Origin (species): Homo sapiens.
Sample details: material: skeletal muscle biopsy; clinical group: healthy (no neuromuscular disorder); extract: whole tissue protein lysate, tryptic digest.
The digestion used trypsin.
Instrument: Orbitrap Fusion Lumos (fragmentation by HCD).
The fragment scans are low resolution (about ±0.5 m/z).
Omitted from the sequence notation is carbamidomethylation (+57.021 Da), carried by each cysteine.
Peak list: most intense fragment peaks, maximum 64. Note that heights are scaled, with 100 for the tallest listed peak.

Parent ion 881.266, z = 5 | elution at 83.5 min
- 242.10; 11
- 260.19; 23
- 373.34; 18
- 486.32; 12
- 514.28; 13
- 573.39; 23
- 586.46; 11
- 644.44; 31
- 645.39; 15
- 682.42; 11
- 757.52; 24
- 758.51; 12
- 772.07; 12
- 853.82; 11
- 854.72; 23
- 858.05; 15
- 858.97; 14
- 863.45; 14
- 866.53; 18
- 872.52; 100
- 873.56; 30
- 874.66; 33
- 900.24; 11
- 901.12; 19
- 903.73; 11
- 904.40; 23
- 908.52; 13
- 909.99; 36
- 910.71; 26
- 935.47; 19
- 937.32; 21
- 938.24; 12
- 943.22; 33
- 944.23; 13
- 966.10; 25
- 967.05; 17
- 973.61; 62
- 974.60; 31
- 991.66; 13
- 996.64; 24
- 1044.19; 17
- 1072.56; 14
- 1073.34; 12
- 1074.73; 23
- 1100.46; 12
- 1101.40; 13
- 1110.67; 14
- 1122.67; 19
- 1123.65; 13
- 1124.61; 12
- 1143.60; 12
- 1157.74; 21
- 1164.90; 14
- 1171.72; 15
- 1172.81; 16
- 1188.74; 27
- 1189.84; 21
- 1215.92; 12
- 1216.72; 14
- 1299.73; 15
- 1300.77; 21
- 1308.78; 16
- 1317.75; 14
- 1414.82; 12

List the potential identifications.
AGISGKPAPTIEWYKDDKELQTNALVCVENTTDLASILIK
Estimated probability: 99%
Alternatives: -

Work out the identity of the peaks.
872.52: y8
973.61: y9
909.99: b25^3
943.22: b26^3
644.44: y6
974.60: y9 isotope
873.56: y8 isotope
1188.74: y11
757.52: y7
1074.73: y10
573.39: y5
260.19: y2
1189.84: y11 isotope
935.47: y25^3
1122.67: b12
373.34: y3
1044.19: b19^2
1308.78: b13
645.39: y6 isotope
858.05: b16^2
1299.73: y12-18
1164.90: b21^2
863.45: b10-17
1317.75: y12
1072.56: b29^3
514.28: b6
1123.65: b12 isotope
758.51: y7 isotope
1100.46: b20^2
486.32: y4 or a6
242.10: b3 or y2-18
682.42: b8

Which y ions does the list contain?
y2, y3, y5, y6, y7, y8, y9, y10, y11, y12 and y25.

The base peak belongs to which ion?
The peak at m/z 872.52 is y8: the last 8 residues (DLASILIK), charge 1+.

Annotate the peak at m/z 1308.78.
At m/z 1308.78 the ion is b13, which denotes the first 13 residues (AGISGKPAPTIEW), charge 1+.

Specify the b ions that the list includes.
b6, b8, b12, b13, b16, b19, b20, b21, b25, b26 and b29.